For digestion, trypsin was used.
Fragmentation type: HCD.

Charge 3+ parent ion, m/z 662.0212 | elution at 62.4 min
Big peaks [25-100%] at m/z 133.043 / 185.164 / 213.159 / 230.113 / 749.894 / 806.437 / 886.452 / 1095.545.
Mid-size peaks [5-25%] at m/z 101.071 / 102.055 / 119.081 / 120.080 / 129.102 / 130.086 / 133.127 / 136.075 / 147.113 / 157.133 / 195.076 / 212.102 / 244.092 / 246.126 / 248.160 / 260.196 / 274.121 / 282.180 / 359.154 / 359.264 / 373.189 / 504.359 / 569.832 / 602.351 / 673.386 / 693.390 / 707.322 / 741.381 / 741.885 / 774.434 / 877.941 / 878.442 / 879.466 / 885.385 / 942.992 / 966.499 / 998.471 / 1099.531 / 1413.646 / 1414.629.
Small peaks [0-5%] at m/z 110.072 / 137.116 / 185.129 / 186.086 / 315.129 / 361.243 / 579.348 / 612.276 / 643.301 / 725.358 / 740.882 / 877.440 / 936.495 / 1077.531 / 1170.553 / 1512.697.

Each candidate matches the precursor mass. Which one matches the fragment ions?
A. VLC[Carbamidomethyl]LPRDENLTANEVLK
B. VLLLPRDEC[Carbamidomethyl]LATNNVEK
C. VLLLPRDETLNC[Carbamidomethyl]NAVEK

A, namely VLC[Carbamidomethyl]LPRDENLTANEVLK. Matches among the b and y ions: 12 for A, 4 for B and 4 for C.

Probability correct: 99%
Marked peaks:
147.113  y1+
260.196  y2+
359.264  y3+
602.351  y5+
673.386  y6+
774.434  y7+
749.894  y13++
806.437  y14++
886.452  y15++
942.992  y16++
213.159  b2+
373.189  b3+
129.102  y1-H2O+
130.086  y1-NH3+
740.882  y13-H2O++
741.381  y13-NH3++
877.440  y15-H2O++
877.941  y15-NH3++
185.164  a2+
186.086  internal AN
244.092  internal EN
246.126  internal LC[Carbamidomethyl]-CO
274.121  internal LC[Carbamidomethyl]
315.129  internal ANE
612.276  internal PRDEN
725.358  internal PRDENL
102.055  Imm-E
133.043  Imm-C(cam)
741.885  y13-NH3++ 13C
878.442  y15-NH3++ 13C